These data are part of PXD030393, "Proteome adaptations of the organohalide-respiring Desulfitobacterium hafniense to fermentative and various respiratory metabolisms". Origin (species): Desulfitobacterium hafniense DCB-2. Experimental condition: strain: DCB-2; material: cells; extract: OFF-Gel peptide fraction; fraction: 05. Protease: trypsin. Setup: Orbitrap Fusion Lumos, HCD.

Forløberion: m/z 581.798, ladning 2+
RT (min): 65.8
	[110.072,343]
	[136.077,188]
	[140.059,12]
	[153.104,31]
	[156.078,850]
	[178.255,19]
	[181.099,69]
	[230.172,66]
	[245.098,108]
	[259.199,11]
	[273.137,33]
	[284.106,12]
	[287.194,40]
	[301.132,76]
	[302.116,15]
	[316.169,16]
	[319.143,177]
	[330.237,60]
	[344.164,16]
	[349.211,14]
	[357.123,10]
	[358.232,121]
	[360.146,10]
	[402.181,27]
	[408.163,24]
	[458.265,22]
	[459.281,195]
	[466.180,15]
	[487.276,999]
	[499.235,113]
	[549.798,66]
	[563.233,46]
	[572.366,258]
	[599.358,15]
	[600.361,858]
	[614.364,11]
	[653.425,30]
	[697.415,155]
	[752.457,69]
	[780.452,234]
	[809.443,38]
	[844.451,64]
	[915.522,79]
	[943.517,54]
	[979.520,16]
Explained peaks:
immonium H: 110.072
immonium Y: 136.077
y1: 156.078
cleaved tag: 230.172
int. PM(+15.99): 245.098
a1: 259.199
b1: 287.194
y2-H2O: 301.132
y2: 319.143
a2: 330.237
b2: 358.232
y3-CH4SO: 402.181
int. PM(+15.99)Y: 408.163
a3: 459.281
y3: 466.180
b3: 487.276
y4-CH4SO: 499.235
p-CH4SO^2: 549.798
y4: 563.233
a4: 572.366
b4: 600.361
b5: 697.415
b6-CH4SO: 780.452
b6: 844.451
b7-CH4SO: 943.517
Match: (+229.16)-GAEIPM(+15.99)YH
How sure: high, 99%
Modified residues: a TMT 6/10/11-plex tag on the N-terminus and oxidation on M6 | Calculated monoisotopic mass: 1161.5691 Da | Intensity explained: 91% | Backbone bonds with an ion: 7 of 7 | Measured neutral mass: 1161.581 Da | Cleavage: one end was not made by the enzyme